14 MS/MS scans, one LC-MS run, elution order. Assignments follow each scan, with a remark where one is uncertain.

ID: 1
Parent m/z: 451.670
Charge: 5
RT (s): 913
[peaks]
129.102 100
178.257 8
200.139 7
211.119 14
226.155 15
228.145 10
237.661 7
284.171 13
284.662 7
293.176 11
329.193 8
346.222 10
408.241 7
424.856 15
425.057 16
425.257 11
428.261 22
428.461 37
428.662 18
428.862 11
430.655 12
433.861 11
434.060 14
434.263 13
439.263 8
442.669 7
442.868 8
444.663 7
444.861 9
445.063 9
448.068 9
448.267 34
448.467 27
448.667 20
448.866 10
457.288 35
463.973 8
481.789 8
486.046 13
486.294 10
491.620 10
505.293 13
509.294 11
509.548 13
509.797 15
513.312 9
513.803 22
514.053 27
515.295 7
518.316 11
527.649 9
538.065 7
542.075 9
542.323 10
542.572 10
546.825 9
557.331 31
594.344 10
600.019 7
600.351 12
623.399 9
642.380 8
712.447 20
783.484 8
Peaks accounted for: 712.447 y6, 783.484 y7, 513.312 y10++, 557.331 y16+++, 600.019 y17+++, 228.145 b2, 329.193 b3, 457.288 b4, 293.176 b5++, 211.119 b2-NH3, 284.171 b5-H2O++, 284.662 b5-NH3++, 448.068 precursor-H2O^5, 448.267 precursor-NH3^5, 623.399 internal-PRKQL, 448.467 precursor-NH3^5 13C, 448.667 precursor-NH3^5 13C2, 448.866 precursor-NH3^5 13C3, 600.351 y17+++ 13C
Sequence: ARTKQTARKSTGGKAPRKQLA 0.90
Order not shown by the fragments: A1-R2, T6-T11, G12-K14, P16-A21

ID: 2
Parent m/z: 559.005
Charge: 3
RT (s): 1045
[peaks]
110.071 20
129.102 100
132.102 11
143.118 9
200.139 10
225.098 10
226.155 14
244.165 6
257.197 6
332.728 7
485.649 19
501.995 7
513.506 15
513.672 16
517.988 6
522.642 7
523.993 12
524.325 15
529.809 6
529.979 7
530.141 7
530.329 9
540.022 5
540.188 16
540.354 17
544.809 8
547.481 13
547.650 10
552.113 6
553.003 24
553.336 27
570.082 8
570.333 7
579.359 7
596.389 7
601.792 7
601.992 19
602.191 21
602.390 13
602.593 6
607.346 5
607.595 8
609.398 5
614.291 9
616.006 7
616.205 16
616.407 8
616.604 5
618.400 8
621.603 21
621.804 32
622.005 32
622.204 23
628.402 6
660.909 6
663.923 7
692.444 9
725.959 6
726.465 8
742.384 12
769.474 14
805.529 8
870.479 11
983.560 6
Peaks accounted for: 614.291 y6, 742.384 y7, 870.479 y8, 983.560 y9, 725.959 y13++, 769.474 y14++, 225.098 b2, 579.359 b5, 692.444 b6, 805.529 b7, 628.402 b11++, 663.923 b12++, 553.003 precursor-H2O+++, 110.071 imm H, 553.336 precursor-H2O+++ 13C, 726.465 y13++ 13C
Sequence: HSKIIIIKKGHAKDS 0.99
Order not shown by the fragments: K3-I5, G10-H11, K13-S15

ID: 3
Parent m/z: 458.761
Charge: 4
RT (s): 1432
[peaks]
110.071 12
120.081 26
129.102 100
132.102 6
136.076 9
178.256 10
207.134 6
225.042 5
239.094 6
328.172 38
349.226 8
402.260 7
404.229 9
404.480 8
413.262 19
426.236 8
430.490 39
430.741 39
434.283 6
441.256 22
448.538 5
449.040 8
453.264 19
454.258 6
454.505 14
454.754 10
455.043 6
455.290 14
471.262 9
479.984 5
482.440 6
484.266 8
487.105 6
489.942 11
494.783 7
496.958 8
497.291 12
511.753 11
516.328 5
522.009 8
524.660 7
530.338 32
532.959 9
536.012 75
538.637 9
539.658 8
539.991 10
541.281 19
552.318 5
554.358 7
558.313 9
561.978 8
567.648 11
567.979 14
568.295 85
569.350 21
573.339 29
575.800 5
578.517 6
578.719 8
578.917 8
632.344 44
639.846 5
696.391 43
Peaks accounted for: 132.102 y1, 568.295 y9++, 632.344 y10++, 696.391 y11++, 328.172 b3, 441.256 b4, 569.350 b5, 349.226 b6++, 538.637 b13+++, 567.648 b14+++, 413.262 a4, 454.258 precursor-H2O++++, 454.505 precursor-NH3++++, 136.076 imm Y, 454.754 precursor-NH3++++ 13C, 567.979 b14+++ 13C
Sequence: RNGIKKPRSQRYESL 0.90
Order not shown by the fragments: R1-G3, P7-E13

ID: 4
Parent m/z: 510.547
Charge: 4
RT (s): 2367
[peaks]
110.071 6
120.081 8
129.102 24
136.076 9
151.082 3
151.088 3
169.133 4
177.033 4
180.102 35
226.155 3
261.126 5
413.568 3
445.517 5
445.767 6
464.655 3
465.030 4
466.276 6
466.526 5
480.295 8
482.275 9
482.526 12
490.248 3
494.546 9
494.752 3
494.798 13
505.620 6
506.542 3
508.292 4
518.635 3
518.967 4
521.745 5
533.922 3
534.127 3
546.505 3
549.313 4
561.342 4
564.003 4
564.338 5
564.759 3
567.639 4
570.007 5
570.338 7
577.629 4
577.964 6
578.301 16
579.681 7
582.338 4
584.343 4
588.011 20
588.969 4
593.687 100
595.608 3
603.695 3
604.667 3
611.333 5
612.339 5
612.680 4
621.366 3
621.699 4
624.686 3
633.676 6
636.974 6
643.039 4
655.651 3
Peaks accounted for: nothing assigned
Sequence: not identified

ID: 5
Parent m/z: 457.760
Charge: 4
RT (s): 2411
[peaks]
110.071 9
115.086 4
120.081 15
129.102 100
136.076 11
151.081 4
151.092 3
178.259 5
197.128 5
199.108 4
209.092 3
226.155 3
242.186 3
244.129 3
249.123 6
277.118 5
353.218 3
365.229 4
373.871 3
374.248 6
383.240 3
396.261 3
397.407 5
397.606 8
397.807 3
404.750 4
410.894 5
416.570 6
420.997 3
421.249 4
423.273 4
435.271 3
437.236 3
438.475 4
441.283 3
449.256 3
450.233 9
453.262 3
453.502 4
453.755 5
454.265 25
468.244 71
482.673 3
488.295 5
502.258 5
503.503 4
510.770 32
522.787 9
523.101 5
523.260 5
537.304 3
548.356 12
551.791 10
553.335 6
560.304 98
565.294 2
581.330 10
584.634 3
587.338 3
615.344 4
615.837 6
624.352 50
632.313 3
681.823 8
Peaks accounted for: 488.295 y4, 437.236 y7++, 510.770 y8++, 560.304 y9++, 373.871 y9+++, 624.352 y10++, 416.570 y10+++, 454.265 y11+++, 353.218 b3, 468.244 b4, 581.330 b5, 404.750 b7++, 502.258 y8-NH3++, 551.791 y9-NH3++, 615.344 y10-H2O++, 615.837 y10-NH3++, 450.233 b4-H2O, 197.128 a2, 553.335 a5, 453.262 precursor-H2O++++, 453.502 precursor-NH3++++, 242.186 internal-LK, 244.129 internal-KD, 120.081 imm F, 453.755 precursor-NH3++++ 13C
Sequence: (-17.03)-QLKDIKVFNRDRQKG 0.99
Order not shown by the fragments: Q1-K3, N9-D11, R12-G15

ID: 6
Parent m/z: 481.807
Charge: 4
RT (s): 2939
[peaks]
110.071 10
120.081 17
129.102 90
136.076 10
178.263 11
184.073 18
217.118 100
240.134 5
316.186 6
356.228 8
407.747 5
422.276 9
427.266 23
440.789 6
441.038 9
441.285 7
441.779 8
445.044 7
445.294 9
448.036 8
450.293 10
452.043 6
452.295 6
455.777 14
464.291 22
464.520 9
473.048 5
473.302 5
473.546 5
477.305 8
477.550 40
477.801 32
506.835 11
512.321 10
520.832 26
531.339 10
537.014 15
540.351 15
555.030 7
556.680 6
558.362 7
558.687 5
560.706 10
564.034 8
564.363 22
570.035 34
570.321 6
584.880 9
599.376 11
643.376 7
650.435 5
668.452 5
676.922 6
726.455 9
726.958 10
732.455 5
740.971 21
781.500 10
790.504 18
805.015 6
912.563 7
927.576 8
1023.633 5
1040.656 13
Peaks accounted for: 217.118 y2, 316.186 y3, 643.376 y6, 556.680 y15+++, 599.376 y16+++, 129.102 b2++, 407.747 b7++, 927.576 b8, 464.291 b8++, 1040.656 b9, 520.832 b9++, 584.880 b10++, 740.971 b13++, 805.015 b14++, 537.014 b14+++, 570.035 b15+++, 455.777 b8-NH3++, 1023.633 b9-NH3, 512.321 b9-NH3++, 732.455 b13-NH3++, 477.305 precursor-H2O++++, 477.550 precursor-NH3++++, 356.228 internal-QKV, 427.266 internal-AQKV, 441.285 internal-KLAQ, 477.801 precursor-NH3++++ 13C
Sequence: KKSRLSNLIKLAQKVPT 0.99
Order not shown by the fragments: S3-N7, A12-Q13, P16-T17

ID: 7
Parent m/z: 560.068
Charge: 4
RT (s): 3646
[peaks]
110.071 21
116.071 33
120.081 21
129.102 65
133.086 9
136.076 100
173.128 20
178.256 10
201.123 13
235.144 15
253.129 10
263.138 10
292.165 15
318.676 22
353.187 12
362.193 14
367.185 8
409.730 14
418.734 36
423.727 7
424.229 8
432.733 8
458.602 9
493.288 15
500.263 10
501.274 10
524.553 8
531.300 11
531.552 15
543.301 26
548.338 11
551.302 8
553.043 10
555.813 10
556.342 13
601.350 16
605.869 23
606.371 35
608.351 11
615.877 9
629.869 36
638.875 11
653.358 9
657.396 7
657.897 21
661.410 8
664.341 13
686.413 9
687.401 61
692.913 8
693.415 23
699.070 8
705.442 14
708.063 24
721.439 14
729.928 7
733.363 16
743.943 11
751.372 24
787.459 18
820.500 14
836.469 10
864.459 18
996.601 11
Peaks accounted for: 116.071 y1, 253.129 y2, 608.351 y5, 721.439 y6, 820.500 y7, 605.869 y10++, 687.401 y11++, 458.602 y11+++, 743.943 y12++, 787.459 y13++, 501.274 b4, 664.341 b5, 751.372 b6, 864.459 b7, 432.733 b7++, 708.063 b17+++, 733.363 b6-H2O, 367.185 b6-H2O++, 423.727 b7-H2O++, 555.813 precursor-NH3++++, 173.128 internal-SI-CO, 201.123 internal-SI, 235.144 internal-YV-CO, 263.138 internal-YV, 292.165 internal-YK, 493.288 internal-KQVH, 110.071 imm H, 136.076 imm Y, 424.229 b7-H2O++ 13C
Sequence: RKESYSIYVYKVLKQVHP 0.99
Order not shown by the fragments: R1-S4, V9-K11, K14-V16

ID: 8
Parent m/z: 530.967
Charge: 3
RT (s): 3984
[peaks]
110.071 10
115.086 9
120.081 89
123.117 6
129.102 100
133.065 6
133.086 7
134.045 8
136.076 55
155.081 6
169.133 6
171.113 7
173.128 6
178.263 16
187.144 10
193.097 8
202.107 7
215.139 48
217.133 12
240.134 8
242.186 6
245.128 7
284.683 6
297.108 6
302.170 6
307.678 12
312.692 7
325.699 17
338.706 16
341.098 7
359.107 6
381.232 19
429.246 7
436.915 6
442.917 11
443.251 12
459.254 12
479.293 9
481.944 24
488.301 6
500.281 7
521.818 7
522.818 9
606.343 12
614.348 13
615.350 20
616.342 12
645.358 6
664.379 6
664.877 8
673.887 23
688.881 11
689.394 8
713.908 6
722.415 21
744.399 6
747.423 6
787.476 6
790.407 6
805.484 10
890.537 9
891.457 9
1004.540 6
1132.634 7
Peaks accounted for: 215.139 y2, 302.170 y3, 891.457 y8, 1004.540 y9, 1132.634 y10, 673.887 y12++, 722.415 y13++, 481.944 y13+++, 245.128 b2, 688.881 b12++, 664.877 y12-H2O++, 217.133 a2, 120.081 imm F
Sequence: FPTIKIFQKGESPV 0.99
Order not shown by the fragments: T3-I4, F7-E11, P13-V14

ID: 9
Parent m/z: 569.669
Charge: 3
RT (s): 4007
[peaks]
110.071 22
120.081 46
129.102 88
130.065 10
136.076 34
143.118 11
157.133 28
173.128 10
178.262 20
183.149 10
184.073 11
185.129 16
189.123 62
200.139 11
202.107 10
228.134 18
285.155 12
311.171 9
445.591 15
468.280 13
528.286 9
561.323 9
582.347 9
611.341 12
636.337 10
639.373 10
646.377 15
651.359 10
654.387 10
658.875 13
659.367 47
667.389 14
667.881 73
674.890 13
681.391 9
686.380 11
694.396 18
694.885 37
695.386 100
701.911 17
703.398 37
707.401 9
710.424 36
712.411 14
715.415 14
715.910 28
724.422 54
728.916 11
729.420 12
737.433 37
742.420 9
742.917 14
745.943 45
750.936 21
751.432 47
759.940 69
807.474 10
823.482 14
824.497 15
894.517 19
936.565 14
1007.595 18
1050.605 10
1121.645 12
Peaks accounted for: 189.123 y2, 311.171 b3, 695.386 b6, 823.482 b7, 936.565 b8, 1050.605 b9, 582.347 b10++, 639.373 b11++, 667.881 b12++, 724.422 b13++, 759.940 b14++, 658.875 b12-H2O++, 659.367 b12-NH3++, 715.415 b13-H2O++, 715.910 b13-NH3++, 750.936 b14-H2O++, 751.432 b14-NH3++, 807.474 b15-H2O++, 667.389 a6, 157.133 internal-IA-CO, 185.129 internal-IA, 200.139 internal-IN-CO, 228.134 internal-IN, 285.155 internal-LNG
Sequence: NPVREVKINLNGIAIG 0.99
Order not shown by the fragments: N1-V3, R4-V6, I15-G16

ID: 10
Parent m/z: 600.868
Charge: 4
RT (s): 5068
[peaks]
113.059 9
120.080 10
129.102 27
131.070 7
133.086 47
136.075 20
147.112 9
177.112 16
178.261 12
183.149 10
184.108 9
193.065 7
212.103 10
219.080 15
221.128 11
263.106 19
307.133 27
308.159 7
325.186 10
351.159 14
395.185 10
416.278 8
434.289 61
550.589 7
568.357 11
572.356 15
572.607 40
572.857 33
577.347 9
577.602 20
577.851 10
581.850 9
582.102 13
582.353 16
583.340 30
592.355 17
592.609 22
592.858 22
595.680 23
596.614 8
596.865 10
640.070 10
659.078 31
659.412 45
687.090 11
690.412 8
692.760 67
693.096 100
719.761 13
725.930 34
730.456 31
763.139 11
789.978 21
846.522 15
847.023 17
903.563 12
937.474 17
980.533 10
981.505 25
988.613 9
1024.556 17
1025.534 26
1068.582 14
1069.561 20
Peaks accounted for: 147.112 y1, 690.412 y11++, 725.930 y12++, 789.978 y13++, 846.522 y14++, 640.070 y16+++, 659.078 y17+++, 692.760 y18+++, 730.456 y19+++, 572.356 y20++++, 212.103 b2, 325.186 b3, 129.102 y1-H2O, 308.159 b3-NH3, 184.108 a2, 596.614 precursor-NH3++++, 120.080 imm F, 136.075 imm Y, 572.607 y20++++ 13C, 572.857 y20++++ 13C2, 596.865 precursor-NH3++++ 13C, 659.412 y17+++ 13C, 693.096 y18+++ 13C, 847.023 y14++ 13C
Sequence: NPLTGIILKAAKRFQINIYVK 0.90
Order not shown by the fragments: A11-V20

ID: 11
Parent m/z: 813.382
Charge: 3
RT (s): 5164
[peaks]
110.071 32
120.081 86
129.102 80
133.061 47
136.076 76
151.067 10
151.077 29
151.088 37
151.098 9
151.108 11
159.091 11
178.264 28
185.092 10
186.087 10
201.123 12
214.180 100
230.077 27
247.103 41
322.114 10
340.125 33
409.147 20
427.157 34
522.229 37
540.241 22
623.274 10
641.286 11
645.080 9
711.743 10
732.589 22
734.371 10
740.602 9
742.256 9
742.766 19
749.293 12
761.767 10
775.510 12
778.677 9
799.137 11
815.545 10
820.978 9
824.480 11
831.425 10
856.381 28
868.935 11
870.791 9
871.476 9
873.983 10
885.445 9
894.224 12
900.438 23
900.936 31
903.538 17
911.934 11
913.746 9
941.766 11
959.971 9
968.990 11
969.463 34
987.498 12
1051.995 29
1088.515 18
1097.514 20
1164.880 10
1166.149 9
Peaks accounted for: 133.061 y1, 247.103 y2, 340.125 b3, 427.157 b4, 540.241 b5, 641.286 b6, 856.381 b8, 969.463 b9, 623.274 b11++, 900.438 b16++, 230.077 y2-NH3, 322.114 b3-H2O, 409.147 b4-H2O, 522.229 b5-H2O, 1051.995 b19-H2O++, 110.071 imm H, 120.081 imm F, 900.936 b16++ 13C
Sequence: DSHSLTTNIM(+15.99)EILRGDFSSANN 0.90
Order not shown by the fragments: D1-H3, T7-N8, M10-E11, I12-D16, F17-A20

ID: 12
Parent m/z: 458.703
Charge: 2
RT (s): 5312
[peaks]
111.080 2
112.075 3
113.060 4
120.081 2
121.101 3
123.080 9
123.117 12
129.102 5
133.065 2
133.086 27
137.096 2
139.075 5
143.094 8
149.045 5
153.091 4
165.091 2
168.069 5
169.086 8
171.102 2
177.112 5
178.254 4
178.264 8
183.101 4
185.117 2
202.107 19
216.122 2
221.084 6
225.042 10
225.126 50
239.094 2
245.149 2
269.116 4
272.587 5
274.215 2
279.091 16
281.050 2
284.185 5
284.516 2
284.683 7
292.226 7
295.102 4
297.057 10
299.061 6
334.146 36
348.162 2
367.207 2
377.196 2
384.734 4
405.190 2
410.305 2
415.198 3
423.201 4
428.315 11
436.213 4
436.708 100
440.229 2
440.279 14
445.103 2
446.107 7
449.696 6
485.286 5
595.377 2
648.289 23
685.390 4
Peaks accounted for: nothing assigned
Sequence: no confident match

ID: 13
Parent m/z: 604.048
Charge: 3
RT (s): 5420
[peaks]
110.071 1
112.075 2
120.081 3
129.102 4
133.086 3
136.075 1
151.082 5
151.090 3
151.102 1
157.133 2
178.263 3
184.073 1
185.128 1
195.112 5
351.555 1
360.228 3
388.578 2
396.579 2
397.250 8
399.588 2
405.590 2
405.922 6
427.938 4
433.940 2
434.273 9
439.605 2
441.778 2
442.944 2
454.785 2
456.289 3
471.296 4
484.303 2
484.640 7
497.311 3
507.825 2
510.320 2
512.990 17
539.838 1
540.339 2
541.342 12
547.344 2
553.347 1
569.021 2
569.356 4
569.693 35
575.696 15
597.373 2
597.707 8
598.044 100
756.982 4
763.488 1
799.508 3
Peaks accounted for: nothing assigned
Sequence: no reliable match

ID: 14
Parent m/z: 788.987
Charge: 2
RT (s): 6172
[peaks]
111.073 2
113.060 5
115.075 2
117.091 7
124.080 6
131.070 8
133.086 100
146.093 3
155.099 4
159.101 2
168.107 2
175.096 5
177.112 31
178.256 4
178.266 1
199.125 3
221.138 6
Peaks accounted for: nothing assigned
Sequence: no reliable match

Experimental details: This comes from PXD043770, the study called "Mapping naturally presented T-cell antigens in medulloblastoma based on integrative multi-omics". Sample from Homo sapiens. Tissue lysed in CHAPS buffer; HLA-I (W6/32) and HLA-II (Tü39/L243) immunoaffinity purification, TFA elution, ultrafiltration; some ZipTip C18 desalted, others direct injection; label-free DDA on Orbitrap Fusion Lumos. Peptides analyzed as is, no protease digest. The instrument in this experiment was Orbitrap Fusion Lumos; ions were fragmented by HCD.